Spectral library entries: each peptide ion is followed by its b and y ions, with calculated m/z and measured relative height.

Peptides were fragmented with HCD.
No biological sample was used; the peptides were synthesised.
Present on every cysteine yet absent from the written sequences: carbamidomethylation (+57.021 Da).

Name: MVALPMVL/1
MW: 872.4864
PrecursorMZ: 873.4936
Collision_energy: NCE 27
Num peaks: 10
231.116 6 b_2
231.170 5 y_2
302.153 36 b_3
362.211 3 y_3
415.237 13 b_4
459.264 100 y_4
512.290 10 b_5
572.348 10 y_5
643.331 10 b_6
742.399 14 b_7

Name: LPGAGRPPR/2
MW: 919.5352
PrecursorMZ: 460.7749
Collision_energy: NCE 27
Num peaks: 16
175.119 7 y_1
211.144 4 b_2
268.166 1 b_3
291.677 2 y_5(2+)
327.196 2 y_6(2+)
339.203 2 b_4
355.706 10 y_7(2+)
369.224 18 y_3
396.224 21 b_5
404.233 100 y_8(2+)
552.325 14 b_6
582.347 2 y_5
653.384 2 y_6
710.406 13 y_7
746.431 3 b_8
807.458 5 y_8

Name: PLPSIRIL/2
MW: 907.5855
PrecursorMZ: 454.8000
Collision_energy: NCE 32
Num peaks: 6
211.144 11 b_2
349.732 22 y_6(2+)
514.371 4 y_4
601.403 16 y_5
698.456 100 y_6
811.540 4 y_7

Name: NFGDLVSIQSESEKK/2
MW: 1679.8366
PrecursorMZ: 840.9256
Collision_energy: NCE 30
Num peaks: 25
147.113 5 y_1
262.119 26 b_2
275.208 7 y_2
319.140 6 b_3
404.250 1 y_3
434.167 32 b_4
491.282 10 y_4
518.269 3 y_9(2+)
547.251 20 b_5
567.804 2 y_10(2+)
620.325 4 y_5
624.346 6 y_11(2+)
646.320 12 b_6
681.859 3 y_12(2+)
707.357 17 y_6
710.370 24 y_13(2+)
733.352 3 b_7
783.904 13 y_14(2+)
835.416 23 y_7
948.500 18 y_8
1035.532 100 y_9
1134.600 46 y_10
1247.684 16 y_11
1362.711 8 y_12
1419.733 27 y_13